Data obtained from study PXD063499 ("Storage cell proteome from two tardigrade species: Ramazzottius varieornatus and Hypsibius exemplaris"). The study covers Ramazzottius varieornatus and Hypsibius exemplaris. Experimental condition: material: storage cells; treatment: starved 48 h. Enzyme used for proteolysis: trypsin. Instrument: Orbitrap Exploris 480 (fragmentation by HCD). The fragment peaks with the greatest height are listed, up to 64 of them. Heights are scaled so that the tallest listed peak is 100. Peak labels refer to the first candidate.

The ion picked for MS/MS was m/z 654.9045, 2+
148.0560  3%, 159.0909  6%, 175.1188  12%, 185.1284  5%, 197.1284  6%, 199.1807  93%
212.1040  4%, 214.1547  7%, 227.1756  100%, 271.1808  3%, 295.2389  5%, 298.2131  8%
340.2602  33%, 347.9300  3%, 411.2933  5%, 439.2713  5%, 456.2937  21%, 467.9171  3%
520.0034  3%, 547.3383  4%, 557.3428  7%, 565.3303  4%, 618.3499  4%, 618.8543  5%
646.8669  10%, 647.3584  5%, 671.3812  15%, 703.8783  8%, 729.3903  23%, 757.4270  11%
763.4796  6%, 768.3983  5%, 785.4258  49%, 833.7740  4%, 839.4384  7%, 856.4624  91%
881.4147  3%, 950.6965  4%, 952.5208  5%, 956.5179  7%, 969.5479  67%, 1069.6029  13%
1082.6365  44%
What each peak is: y1 = 175.1188 | y4 = 456.2937 | y5 = 557.3428 | y6 = 671.3812 | y7 = 785.4258 | y8 = 856.4624 | y9 = 969.5479 | y10 = 1082.6365 | b2 = 227.1756 | b3 = 340.2602 | y4-NH3 = 439.2713 | y7-NH3 = 768.3983 | y8-NH3 = 839.4384 | y9-NH3 = 952.5208 | a2 = 199.1807 | internal LA = 185.1284 | internal ILA = 298.2131 | internal IILA = 411.2933
Peptide: LIILANNTPALR (firm)
PTMs: none
Formula: C59H105N17O16
Precursor error: +1.5 ppm
Cleavages seen: 8 of 11
Order taken from the database: P9-L11